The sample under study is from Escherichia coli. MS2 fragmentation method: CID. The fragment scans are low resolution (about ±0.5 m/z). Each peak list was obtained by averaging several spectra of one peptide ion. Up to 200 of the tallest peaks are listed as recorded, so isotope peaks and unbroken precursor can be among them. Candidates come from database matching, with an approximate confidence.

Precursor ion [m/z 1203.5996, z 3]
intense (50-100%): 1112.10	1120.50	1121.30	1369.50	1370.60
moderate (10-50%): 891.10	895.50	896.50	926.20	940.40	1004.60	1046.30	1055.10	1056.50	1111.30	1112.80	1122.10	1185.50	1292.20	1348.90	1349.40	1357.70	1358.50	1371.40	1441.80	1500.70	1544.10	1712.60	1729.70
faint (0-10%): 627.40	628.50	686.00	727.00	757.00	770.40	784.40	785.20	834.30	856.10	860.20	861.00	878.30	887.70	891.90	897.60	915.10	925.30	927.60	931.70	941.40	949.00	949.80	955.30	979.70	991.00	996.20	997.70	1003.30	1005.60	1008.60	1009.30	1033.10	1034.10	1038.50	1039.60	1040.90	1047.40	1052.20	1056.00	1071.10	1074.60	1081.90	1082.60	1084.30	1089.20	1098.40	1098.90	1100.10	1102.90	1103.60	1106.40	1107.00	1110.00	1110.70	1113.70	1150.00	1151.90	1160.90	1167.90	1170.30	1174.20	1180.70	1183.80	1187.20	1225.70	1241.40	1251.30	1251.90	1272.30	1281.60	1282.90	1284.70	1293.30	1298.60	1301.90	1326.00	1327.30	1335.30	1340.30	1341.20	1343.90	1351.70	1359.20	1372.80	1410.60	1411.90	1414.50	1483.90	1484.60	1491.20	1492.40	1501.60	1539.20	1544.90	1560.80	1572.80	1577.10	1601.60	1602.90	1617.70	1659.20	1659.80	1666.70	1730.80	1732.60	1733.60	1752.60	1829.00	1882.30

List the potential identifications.
YVEVHRPLSAEEQQNVQTMPYTLPAGFTQFK [high]

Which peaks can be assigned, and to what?
784.40 [b(6)], 891.10 [b(15)++], 895.50 [y(8)], 896.50 [y(8) isotope], 940.40 [b(16)++], 1004.60 [b(17)++], 1008.60 [y(9)], 1055.10 [b(18)++], 1120.50 [b(19)++], 1281.60 [b(11)], 1292.20 [b(22)-H2O++], 1348.90 [b(23)-H2O++], 1351.70 [y(12)-H2O], 1357.70 [b(23)++], 1369.50 [y(12)], 1370.60 [y(12) isotope], 1410.60 [b(12)], 1441.80 [b(25)++], 1500.70 [y(13)], 1501.60 [y(13) isotope], 1544.10 [b(27)++], 1601.60 [y(14)], 1666.70 [b(14)], 1729.70 [y(15)], 1730.80 [y(15) isotope], 1829.00 [y(16)]

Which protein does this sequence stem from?
Probable L,D-transpeptidase YnhG (ynhG, P76193), residues 248 to 278.

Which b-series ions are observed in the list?
b6, b11, b12, b14, b15, b16, b17, b18, b19, b23, b25 and b27.